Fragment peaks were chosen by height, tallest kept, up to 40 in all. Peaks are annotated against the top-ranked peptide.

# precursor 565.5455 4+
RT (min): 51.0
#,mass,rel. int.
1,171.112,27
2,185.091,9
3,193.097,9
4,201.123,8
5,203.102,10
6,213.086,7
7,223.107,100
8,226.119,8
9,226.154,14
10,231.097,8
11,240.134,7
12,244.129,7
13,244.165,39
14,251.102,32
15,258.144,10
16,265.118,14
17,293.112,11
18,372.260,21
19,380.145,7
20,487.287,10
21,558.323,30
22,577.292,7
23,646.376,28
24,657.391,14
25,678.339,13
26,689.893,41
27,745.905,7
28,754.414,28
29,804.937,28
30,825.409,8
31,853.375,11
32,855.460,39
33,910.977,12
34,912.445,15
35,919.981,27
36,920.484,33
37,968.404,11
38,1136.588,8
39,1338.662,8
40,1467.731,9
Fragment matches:
m/z 171.112: b2
m/z 185.091: int. SP
m/z 201.123: int. LS
m/z 203.102: int. TT
m/z 213.086: int. ET-18
m/z 223.107: int. SY-28
m/z 226.154: y2-18
m/z 231.097: int. ET
m/z 240.134: b3-18
m/z 244.129: int. DK
m/z 244.165: y2
m/z 251.102: int. SY
m/z 258.144: b3
m/z 265.118: int. YE-28
m/z 293.112: int. YE
m/z 372.260: y3
m/z 380.145: int. SYE
m/z 487.287: y4
m/z 558.323: y5
m/z 646.376: y12^2
m/z 657.391: y6
m/z 689.893: y13^2
m/z 745.905: y14-17^2
m/z 754.414: y14^2
m/z 804.937: y15^2
m/z 855.460: y16^2
m/z 910.977: y17-18^2
m/z 919.981: y17^2
m/z 920.484: y17^2 isotope
Matches:
1) GLSYETTESPRPVGQVADKPK [confident, 99%]
Modifications: none
Mass error: -0.6 ppm
Bonds covered: 13 of 20
From protein: Reticulon-1 (Rtn1, Q8K0T0)
Observed mass: 2258.153 Da
Stretches of unproven order: G1-L2, P10-Q15, P20-K21

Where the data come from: The sample under study is from Mus musculus. Experimental condition: material: whole brain; genotype: wild type (Grb2 fl/fl control). Peptides were produced with trypsin as the protease. Spectra were acquired by HCD fragmentation; the instrument was Q Exactive Plus.